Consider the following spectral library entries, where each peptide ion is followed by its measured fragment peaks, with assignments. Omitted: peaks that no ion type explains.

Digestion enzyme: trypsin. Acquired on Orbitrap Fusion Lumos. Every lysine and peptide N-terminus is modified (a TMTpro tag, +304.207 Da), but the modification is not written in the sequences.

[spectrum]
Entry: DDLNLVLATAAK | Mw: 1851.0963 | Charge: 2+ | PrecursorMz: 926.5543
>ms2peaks
x 974.546, ab 999, ann b6; x 875.477, ab 880, ann b5; x 762.394, ab 620, ann b4
x 878.561, ab 587, ann y6; x 1087.630, ab 513, ann b7; x 535.267, ab 505, ann b2
x 765.477, ab 496, ann y5; x 694.440, ab 490, ann y4; x 451.319, ab 484, ann y1
x 522.356, ab 411, ann y2; x 1158.667, ab 395, ann b8; x 593.393, ab 333, ann y3
x 977.629, ab 281, ann y7; x 420.241, ab 226, ann b1; x 648.351, ab 214, ann b3
x 847.482, ab 193, ann a5; x 1259.715, ab 143, ann b9; x 1312.740, ab 118, ann b10-H2O
x 917.549, ab 117, ann precursor-H2O^2; x 1241.706, ab 113, ann b9-H2O; x 1090.716, ab 107, ann y8
x 946.554, ab 106, ann a6; x 1401.794, ab 105, ann b11; x 305.214, ab 103, ann intact tag
x 1317.843, ab 98, ann y10; x 1204.755, ab 91, ann y9; x 1330.749, ab 72, ann b10
x 1432.873, ab 63, ann y11; x 734.397, ab 60, ann a4; x 620.356, ab 40, ann a3
x 1070.603, ab 37, ann b7-NH3; x 957.518, ab 32, ann b6-NH3; x 747.470, ab 31, ann y5-H2O
x 456.245, ab 29, ann int(DLNL); x 1059.629, ab 25, ann a7; x 676.432, ab 24, ann y4-H2O
x 860.555, ab 20, ann y6-H2O; x 1069.627, ab 18, ann b7-H2O
Conf.: 99%

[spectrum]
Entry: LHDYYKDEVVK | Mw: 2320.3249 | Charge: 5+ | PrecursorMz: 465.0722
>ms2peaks
x 451.320, ab 999, ann y1; x 515.285, ab 857, ann b7^3; x 335.696, ab 822, ann b3^2
x 550.389, ab 396, ann y2; x 417.227, ab 374, ann b4^2; x 476.942, ab 370, ann b6^3
x 558.299, ab 361, ann b8^3; x 418.299, ab 224, ann b1; x 278.182, ab 188, ann b2^2
x 305.214, ab 155, ann intact tag; x 711.401, ab 120, ann int(YKD); x 670.384, ab 119, ann b3
x 136.076, ab 108, ann imm Y; x 548.336, ab 105, ann int(KD); x 110.071, ab 101, ann imm H
x 677.378, ab 81, ann int(KDE); x 874.463, ab 71, ann int(DYYK); x 555.356, ab 66, ann b2
x 840.444, ab 57, ann int(YKDE); x 275.698, ab 34, ann y2^2; x 833.447, ab 32, ann b4
x 245.076, ab 31, ann int(DE)
Conf.: 99%

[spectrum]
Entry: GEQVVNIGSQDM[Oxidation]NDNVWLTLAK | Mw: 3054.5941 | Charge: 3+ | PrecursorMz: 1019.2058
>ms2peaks
x 522.357, ab 999, ann y2; x 736.489, ab 872, ann y4; x 817.474, ab 821, ann b5
x 931.516, ab 760, ann b6; x 718.406, ab 730, ann b4; x 1044.601, ab 707, ann b7
x 451.320, ab 652, ann y1; x 1035.651, ab 544, ann y6; x 849.572, ab 489, ann y5
x 635.441, ab 476, ann y3; x 619.337, ab 384, ann b3; x 1101.620, ab 198, ann b8
x 690.410, ab 146, ann a4; x 491.278, ab 130, ann b2; x 1316.710, ab 97, ann b10
x 1016.604, ab 89, ann a7; x 305.214, ab 75, ann intact tag; x 1431.745, ab 72, ann b11
x 1188.662, ab 65, ann b9; x 1299.699, ab 54, ann b10-H2O isotope; x 159.092, ab 54, ann imm W
x 1134.725, ab 53, ann y7; x 903.521, ab 48, ann a6; x 344.119, ab 47, ann int(NDN)
x 831.563, ab 46, ann y5-H2O; x 1248.763, ab 46, ann y8; x 1298.705, ab 44, ann b10-H2O
x 789.482, ab 44, ann a5; x 443.189, ab 44, ann int(NDNV); x 214.119, ab 43, ann int(VN)
x 377.112, ab 41, ann int(DM[Oxidation]N); x 591.342, ab 39, ann a3; x 362.237, ab 33, ann b1
x 230.077, ab 32, ann int(ND); x 1414.713, ab 32, ann b11-NH3
Conf.: 99%